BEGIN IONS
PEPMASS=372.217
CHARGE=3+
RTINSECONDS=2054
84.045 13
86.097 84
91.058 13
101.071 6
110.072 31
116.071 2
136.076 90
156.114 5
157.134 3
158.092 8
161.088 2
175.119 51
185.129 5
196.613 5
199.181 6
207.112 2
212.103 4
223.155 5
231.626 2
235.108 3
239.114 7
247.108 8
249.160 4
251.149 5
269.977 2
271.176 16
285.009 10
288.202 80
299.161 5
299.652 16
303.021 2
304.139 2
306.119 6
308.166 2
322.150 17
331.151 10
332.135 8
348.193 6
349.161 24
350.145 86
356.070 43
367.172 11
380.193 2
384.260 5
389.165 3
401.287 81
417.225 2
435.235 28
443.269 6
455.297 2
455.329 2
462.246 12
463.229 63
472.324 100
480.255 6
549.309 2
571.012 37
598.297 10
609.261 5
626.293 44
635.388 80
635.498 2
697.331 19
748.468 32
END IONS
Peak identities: 175.119 is y1 +R, 288.202 is y2 +L, 401.287 is y3 +L, 472.324 is y4 +A, 635.388 is y5 +Y, 748.468 is y6 +L, 443.269 is y7++ +H, 367.172 is b3 +QTH, 480.255 is b4 +L, 158.092 is y1-NH3, 271.176 is y2-NH3, 384.260 is y3-NH3, 455.297 is y4-NH3, 212.103 is b2-H2O, 349.161 is b3-H2O, 350.145 is b3-NH3, 462.246 is b4-H2O, 463.229 is b4-NH3, 231.626 is b4-H2O++, 626.293 is b5-NH3, 697.331 is b6-NH3, 101.071 is a1, 157.134 is internal-AL-CO, 185.129 is internal-AL, 207.112 is internal-YA-CO, 223.155 is internal-HL-CO, 235.108 is internal-YA, 239.114 is internal-TH, 251.149 is internal-HL, 348.193 is internal-LYA, 84.045 is immonium Q-NH3, 86.097 is immonium L/I, 110.072 is immonium H, 136.076 is immonium Y
Rank 1: QTHLYALLR
Posterior probability: 0.99
Chemical formula: C51H83N15O13
Explained intensity: 79%
Cleavages seen: 7 of 8
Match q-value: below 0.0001

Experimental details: The origin of the sample is Sordaria macrospora. The enzyme used for digestion was trypsin.